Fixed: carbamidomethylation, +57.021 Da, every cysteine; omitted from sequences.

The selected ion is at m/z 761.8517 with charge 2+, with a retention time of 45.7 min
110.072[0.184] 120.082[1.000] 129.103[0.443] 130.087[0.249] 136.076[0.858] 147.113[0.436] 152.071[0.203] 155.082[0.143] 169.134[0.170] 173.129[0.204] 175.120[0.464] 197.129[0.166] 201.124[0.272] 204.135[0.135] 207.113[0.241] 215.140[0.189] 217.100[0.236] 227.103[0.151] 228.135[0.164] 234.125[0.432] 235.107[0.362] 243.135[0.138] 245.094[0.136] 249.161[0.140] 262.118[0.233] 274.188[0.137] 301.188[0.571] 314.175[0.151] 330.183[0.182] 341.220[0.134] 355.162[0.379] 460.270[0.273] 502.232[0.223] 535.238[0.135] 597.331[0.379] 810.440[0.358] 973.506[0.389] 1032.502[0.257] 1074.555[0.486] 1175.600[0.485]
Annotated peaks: 120.082 = imm F; 136.076 = imm Y; 129.103 = y1-H2O; 147.113 = y1; 234.125 = a2; 1032.502 = y8; 130.087 = y1-NH3; 262.118 = b2; 245.094 = b2-NH3
Assignment: NFDNPTYFDYVK (prob. 0.90)
Molecular formula: C72H95N15O22; Mass error: +7.4 ppm; Matched intensity: 34%; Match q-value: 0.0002; Observed mass: 1521.689 Da; Order taken from the database: N1-F2, D3-N4, P5-V11

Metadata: Digestion protease: trypsin. These are HCD spectra acquired on Q Exactive HF-X.